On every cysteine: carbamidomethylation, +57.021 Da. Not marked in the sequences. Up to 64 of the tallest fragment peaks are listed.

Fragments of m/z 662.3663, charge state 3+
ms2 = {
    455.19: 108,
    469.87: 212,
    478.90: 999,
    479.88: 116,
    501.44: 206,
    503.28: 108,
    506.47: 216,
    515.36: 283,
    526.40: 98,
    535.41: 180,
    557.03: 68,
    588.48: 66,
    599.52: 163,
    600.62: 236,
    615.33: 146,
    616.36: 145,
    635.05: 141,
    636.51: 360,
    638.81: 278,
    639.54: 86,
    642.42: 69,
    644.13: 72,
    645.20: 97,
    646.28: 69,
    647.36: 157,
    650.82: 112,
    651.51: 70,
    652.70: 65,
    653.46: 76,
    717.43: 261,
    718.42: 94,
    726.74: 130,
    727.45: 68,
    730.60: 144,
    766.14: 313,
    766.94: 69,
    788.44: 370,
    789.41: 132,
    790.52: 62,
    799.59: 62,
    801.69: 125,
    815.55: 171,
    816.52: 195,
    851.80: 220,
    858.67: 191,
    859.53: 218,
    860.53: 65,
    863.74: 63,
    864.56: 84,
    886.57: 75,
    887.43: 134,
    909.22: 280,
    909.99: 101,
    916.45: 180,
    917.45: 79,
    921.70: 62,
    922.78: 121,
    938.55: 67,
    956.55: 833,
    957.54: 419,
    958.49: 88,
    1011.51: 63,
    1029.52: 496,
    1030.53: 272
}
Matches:
- APTNAAFDKLPAATIDQLK - near certain
Elemental formula: C89H145N23O28 | Protein match: Cell surface glycolipoprotein MPT83 (mpt83, P9WNF3) | Position in protein: 126-144 | Species: Mycobacterium tuberculosis | Precursor neutral mass: 1984.077 Da | Peptide ends: one end was not made by the enzyme | Residues the ladder does not order: A1-P2, F7-K9, Q17-K19
Peak assignments: 455.19 = b5+; 478.90 = y9++; 503.28 = y4+; 506.47 = b10-H2O++; 515.36 = b10++; 526.40 = b6+ or y10-H2O++; 535.41 = y10++; 599.52 = y11++ or b12++; 616.36 = y5+; 635.05 = b13++; 717.43 = y6+; 718.42 = y6+ isotope; 730.60 = y13++; 766.14 = y14++; 788.44 = y7+; 789.41 = y7+ isotope; 799.59 = b16++; 801.69 = y15++; 858.67 = y16++; 859.53 = y8+; 860.53 = y8+ isotope; 909.22 = y17++; 916.45 = b9+; 917.45 = b9+ isotope; 938.55 = y9-H2O+; 956.55 = y9+; 1011.51 = b10-H2O+; 1029.52 = b10+; 1030.53 = b10+ isotope

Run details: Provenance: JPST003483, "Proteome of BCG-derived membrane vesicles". Source species: Mycobacterium tuberculosis variant bovis BCG. Sample details: strain: BCG; material: membrane vesicles; extract: SDS-PAGE in-gel tryptic digest. The proteins had been digested by trypsin. Instrument | LTQ Orbitrap Velos Pro. Fragment masses are of low resolution, good to about 0.5 m/z.